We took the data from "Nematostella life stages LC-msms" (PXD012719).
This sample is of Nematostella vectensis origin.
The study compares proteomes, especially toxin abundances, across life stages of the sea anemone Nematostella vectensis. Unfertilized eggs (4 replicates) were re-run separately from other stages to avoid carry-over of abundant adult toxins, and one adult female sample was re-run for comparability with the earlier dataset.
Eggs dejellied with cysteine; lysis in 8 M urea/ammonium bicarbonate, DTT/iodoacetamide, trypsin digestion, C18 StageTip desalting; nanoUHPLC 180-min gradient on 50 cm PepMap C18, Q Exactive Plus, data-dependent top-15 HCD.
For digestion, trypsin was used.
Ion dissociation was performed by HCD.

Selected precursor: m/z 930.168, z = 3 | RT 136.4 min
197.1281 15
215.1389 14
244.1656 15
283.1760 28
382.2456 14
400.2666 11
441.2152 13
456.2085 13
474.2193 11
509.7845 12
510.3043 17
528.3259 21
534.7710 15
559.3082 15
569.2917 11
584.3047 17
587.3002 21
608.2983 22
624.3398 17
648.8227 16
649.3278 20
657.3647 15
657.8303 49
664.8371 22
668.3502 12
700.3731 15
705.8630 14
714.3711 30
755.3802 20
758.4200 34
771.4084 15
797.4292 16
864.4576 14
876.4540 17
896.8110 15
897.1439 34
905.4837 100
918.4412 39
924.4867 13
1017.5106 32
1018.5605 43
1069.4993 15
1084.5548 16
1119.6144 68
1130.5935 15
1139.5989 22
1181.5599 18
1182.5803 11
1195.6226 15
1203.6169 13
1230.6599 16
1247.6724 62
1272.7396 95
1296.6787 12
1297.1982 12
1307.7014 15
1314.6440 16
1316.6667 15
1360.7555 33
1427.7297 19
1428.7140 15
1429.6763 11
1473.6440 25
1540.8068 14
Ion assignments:
| m/z | ion |
|---|---|
| 244.1656 | y2 |
| 400.2666 | y3 |
| 528.3259 | y4 |
| 657.3647 | y5 |
| 758.4200 | y6 |
| 905.4837 | y7 |
| 1018.5605 | y8 |
| 509.7845 | y8^2 |
| 1119.6144 | y9 |
| 1247.6724 | y10 |
| 624.3398 | y10^2 |
| 1360.7555 | y11 |
| 1139.5989 | y19^2 |
| 1203.6169 | y20^2 |
| 1296.6787 | y21^2 |
| 897.1439 | y22^3 |
| 197.1281 | b2 |
| 1428.7140 | b12 |
| 771.4084 | b13^2 |
| 1130.5935 | y19-H2O^2 |
| 705.8630 | b12-H2O^2 |
| 924.4867 | prec-NH3^3 |
| 215.1389 | int. LT |
Candidate: VPK(+58.01)QGPC(+57.02)FLTELIQTIFTEQRPK [0.75]
Measured neutral mass: 2787.482 Da